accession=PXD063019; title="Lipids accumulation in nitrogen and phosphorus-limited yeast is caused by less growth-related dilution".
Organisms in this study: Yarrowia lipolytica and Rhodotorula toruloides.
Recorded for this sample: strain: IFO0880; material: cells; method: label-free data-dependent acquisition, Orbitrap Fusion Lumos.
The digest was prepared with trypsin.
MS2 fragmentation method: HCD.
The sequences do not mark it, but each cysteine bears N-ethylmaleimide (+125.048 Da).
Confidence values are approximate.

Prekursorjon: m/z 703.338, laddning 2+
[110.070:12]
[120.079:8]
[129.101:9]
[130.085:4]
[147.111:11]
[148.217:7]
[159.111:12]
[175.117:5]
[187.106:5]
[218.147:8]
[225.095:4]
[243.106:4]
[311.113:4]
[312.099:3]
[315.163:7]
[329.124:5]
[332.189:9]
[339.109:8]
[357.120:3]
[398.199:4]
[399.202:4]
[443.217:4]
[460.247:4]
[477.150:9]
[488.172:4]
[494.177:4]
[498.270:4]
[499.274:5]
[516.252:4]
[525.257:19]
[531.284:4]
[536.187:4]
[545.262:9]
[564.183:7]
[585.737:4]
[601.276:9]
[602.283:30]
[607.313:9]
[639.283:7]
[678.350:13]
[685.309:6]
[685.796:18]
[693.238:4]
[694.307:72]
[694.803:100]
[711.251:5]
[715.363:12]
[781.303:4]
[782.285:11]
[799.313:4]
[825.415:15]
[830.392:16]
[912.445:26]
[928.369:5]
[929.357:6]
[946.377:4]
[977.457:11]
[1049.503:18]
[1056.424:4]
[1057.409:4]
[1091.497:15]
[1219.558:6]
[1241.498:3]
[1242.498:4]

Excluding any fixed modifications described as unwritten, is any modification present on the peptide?
No, none.

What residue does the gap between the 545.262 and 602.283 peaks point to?
For a gap of 57.021, the match is glycine (G), with residue mass 57.021.

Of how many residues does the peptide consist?
Its length is 13 residues.

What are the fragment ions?
Imm-F	120.079
a2	159.111
y1	175.117
b2	187.106
b3	315.163
y5	545.262
y11-H2O^2	601.276
y6	602.283
y7	715.363
y8	830.392
y9	977.457
y10	1091.497
y11	1219.558

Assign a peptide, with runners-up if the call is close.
{"SVQNFDIGGPSER": "99%"}

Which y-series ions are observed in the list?
y1, y5, y6, y7, y8, y9, y10 and y11.

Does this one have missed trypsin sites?
None were missed.

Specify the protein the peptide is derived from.
fumarate hydratase (RHTO0S_28e01222g, A0A061BHY4, Rhodotorula toruloides), residues 56 to 68 (other genes whose proteins hold it: 2).